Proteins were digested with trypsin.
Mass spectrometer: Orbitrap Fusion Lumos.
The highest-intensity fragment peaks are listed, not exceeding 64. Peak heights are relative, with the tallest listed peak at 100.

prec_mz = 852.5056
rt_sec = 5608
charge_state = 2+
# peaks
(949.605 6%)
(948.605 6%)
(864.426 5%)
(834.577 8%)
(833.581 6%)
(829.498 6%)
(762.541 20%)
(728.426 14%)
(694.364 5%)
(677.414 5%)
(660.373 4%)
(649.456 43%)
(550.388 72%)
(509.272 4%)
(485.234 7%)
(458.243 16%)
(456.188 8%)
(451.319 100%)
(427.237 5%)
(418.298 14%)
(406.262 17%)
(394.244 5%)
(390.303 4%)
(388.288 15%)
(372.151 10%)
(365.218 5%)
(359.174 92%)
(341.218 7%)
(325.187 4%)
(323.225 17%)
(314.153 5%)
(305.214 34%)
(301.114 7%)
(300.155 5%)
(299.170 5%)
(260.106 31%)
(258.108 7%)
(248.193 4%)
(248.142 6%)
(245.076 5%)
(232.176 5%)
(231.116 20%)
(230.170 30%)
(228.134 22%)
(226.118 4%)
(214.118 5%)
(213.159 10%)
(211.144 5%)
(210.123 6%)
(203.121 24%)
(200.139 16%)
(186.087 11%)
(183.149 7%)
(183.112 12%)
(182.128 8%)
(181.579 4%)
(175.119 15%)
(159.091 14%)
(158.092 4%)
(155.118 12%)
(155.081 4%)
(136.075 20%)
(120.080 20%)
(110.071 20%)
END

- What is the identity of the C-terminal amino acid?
  Lysine, i.e. K.

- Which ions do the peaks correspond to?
  158.092 → internal NA-CO
186.087 → internal NA
200.139 → internal QV-CO
203.121 → a2+
213.159 → internal VL
228.134 → internal QV
231.116 → b2+
258.108 → internal ADA
260.106 → internal MQ
299.170 → internal LNA
300.155 → internal DAI
301.114 → internal NAD
305.214 → tag ion
341.218 → internal QVL
359.174 → b3+
372.151 → internal NADA
451.319 → y1+
458.243 → b4+
550.388 → y2+
649.456 → y3+
762.541 → y4+
833.581 → y5+
948.605 → y6+
949.605 → y6+ 13C

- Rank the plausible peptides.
  VMQVLNADAIVVK(+304.21), very strong, 99%

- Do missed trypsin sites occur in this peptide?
  No missed sites.

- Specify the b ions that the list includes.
  b2, b3 and b4.